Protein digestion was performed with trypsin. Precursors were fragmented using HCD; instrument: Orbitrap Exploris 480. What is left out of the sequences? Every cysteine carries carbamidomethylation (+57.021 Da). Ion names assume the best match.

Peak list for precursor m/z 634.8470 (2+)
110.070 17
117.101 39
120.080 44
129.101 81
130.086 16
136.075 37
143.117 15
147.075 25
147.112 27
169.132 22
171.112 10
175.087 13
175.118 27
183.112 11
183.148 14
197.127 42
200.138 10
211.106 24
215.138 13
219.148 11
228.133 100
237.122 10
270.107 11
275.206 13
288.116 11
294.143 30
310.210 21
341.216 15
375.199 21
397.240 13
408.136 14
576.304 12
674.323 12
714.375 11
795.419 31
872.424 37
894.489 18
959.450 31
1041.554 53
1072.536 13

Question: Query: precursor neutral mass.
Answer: 1267.679 Da, which is the difference m/z − 1.00728 multiplied by 2.

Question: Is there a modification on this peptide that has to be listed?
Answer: No, there is none to report.

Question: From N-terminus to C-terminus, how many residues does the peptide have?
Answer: It contains 10 residues.

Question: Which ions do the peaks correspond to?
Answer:
| m/z | ion |
|---|---|
| 147.112 | y1 |
| 275.206 | y2 |
| 795.419 | y6 |
| 894.489 | y7 |
| 1041.554 | y8 |
| 228.133 | b2 |
| 375.199 | b3 |
| 129.101 | y1-18 |
| 130.086 | y1-17 |
| 576.304 | y9-18^2+ |
| 211.106 | b2-17 |
| 200.138 | a2 |
| 408.136 | internal-YDE |
| 120.080 | Imm-F |
| 136.075 | Imm-Y |

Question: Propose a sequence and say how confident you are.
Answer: {"VQFVYDELKK": 0.99}